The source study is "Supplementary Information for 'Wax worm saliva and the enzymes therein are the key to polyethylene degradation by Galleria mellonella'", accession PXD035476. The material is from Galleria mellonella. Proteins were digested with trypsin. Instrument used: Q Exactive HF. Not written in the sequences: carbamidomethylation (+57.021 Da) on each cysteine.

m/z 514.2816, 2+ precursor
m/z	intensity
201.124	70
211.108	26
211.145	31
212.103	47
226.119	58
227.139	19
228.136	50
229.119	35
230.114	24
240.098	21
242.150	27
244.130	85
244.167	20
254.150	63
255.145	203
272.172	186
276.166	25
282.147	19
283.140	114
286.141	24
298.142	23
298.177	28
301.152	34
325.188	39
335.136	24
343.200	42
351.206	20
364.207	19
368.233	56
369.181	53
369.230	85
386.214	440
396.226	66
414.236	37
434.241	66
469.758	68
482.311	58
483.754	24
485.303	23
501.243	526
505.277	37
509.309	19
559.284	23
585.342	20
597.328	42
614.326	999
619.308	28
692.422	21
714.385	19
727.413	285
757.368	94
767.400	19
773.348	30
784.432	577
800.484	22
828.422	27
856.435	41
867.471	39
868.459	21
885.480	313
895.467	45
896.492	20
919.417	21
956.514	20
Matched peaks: 272.172 is y2 | 386.214 is y3 | 501.243 is y4 | 614.326 is y5 | 727.413 is y6 | 364.207 is y6(2+) | 784.432 is y7 | 885.480 is y8 | 956.514 is y9 | 244.130 is b3 | 301.152 is b4 | 414.236 is b5 | 255.145 is y2-17 | 767.400 is y7-17 | 867.471 is y8-18 | 868.459 is y8-17 | 434.241 is y8-18(2+) | 469.758 is y9-18(2+) | 226.119 is b3-18 | 283.140 is b4-18 | 396.226 is b5-18 | 509.309 is b6-18 | 505.277 is p-18(2+) | 201.124 is LD-28 internal | 212.103 is NP internal | 229.119 is LD internal | 230.114 is ATG internal | 343.200 is ATGL internal
Interpretation: AATGLLDNPR (99%)
Formula: C43H74N14O15; Calculated mass: 1026.5458 Da; Mass error: +2.8 ppm; Intensity explained: 79%; Cleavages seen: 8 of 9; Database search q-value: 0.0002; Observed mass: 1026.549 Da; Residues whose order the peaks leave open: P9-R10